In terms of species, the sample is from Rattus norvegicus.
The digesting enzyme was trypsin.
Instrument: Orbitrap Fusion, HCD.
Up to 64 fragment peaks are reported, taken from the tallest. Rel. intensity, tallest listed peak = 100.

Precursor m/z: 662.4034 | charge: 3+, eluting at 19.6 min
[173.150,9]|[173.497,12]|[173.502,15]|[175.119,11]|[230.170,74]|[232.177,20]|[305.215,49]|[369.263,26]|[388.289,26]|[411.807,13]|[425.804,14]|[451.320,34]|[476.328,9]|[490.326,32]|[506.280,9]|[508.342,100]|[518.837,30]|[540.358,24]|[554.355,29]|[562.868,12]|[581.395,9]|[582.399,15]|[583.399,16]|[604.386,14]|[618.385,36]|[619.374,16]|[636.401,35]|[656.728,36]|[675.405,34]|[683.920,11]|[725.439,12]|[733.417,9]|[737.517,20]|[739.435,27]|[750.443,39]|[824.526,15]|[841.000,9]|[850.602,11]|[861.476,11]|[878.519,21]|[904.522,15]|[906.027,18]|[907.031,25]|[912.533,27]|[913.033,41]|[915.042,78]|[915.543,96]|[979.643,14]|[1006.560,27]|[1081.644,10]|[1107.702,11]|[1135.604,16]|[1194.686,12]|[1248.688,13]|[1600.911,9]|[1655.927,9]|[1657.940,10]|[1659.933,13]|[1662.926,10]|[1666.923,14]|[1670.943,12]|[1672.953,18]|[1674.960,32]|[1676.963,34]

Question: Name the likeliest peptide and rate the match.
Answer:
1. [TMTpro]-K[TMTpro]IEGAQNQGK[TMTpro], 0.99

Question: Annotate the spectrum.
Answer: 508.34 [y2] | 305.22 [tag ion] | 750.44 [y4] | 656.73 [precursor-NH3^3+] | 618.39 [b6^2+] | 636.40 [y3] | 451.32 [y1] | 675.41 [b7^2+] | 490.33 [b3^2+] | 518.84 [b4^2+] | 554.36 [b5^2+] | 1006.56 [y7] | 739.44 [b8^2+] | 369.26 [b1^2+] | 737.52 [b1] | 619.37 [y3-NH3] | 1135.60 [y8] | 425.80 [b2^2+] | 979.64 [b3] | 1248.69 [y9] | 850.60 [b2] | 861.48 [y5-NH3] | 1107.70 [b5] | 733.42 [y4-NH3]

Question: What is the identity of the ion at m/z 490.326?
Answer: Ion: b3^2+. m/z: 490.326. Corresponds to the first 3 residues (KIE), charge 2+.